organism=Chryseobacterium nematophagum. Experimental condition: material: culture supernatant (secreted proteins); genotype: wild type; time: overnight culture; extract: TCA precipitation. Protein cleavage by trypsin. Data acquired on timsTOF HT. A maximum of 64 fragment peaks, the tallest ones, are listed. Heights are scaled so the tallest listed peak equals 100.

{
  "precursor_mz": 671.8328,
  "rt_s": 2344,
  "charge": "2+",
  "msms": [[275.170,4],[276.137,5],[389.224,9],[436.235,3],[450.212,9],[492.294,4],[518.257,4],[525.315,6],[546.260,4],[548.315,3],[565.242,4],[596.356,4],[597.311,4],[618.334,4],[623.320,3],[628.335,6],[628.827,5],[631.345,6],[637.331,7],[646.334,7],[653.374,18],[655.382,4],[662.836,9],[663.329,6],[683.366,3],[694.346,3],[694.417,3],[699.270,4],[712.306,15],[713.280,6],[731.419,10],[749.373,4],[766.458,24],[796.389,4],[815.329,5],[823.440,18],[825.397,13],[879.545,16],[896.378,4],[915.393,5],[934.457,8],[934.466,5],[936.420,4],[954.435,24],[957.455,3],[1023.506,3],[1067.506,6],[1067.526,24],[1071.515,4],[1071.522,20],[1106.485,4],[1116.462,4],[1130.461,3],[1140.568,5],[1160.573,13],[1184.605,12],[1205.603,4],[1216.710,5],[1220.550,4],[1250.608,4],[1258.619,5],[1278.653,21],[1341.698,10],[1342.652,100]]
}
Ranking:
1) M[Oxidation]KIELFDMSGR, 99%
Formula: C57H95N15O18S2 | Monoisotopic mass: 1341.6421 Da | Precursor error: +6.7 ppm | Measured neutral mass: 1341.651 Da
Identified fragments: 276.137: b2, 389.224: b3, 450.212: y4, 518.257: b4, 565.242: y5, 631.345: b5, 662.836: precursor-H2O++, 712.306: y6, 825.397: y7, 936.420: y8-H2O, 954.435: y8, 1067.526: y9, 1342.652: precursor